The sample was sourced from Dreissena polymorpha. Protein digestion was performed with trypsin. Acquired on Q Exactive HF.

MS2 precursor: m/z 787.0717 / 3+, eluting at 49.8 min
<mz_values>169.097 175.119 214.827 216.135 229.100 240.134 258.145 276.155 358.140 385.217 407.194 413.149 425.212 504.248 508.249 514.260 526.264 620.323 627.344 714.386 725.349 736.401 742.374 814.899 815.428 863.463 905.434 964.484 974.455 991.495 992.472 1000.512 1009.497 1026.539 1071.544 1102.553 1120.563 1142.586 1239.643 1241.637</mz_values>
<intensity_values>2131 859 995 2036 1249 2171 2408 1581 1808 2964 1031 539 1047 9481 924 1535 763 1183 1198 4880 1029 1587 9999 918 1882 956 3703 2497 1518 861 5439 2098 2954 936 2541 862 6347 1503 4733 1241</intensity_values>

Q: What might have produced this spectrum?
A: RLDEIDYSKPAAGQTPLPMEK [very strong]

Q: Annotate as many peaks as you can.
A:
169.10  int PA
216.14  int SK
229.10  int PM
240.13  int PAA
258.15  y2-H2O
276.16  y2
385.22  b3
407.19  y3
425.21  int PAAGQ
504.25  y4
514.26  b4
526.26  int PAAGQT
620.32  y12^2+
627.34  b5
714.39  y6
725.35  b6-NH3
742.37  b6
814.90  b15-NH3^2+
815.43  y7
905.43  b7
974.46  b8-H2O
992.47  b8
1000.51  y9
1071.54  y10
1102.55  b9-H2O
1120.56  b9
1142.59  y11
1239.64  y12

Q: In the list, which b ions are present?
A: b3, b4, b5, b6, b7, b8 and b9.

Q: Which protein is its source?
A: succinate dehydrogenase (DPMN_021450, A0A9D4NM66), residues 193 to 213.

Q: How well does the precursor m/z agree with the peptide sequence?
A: Computed m/z 787.0703, giving +1.8 ppm error.

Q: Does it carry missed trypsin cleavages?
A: Missed cleavage count: 1; located after R1.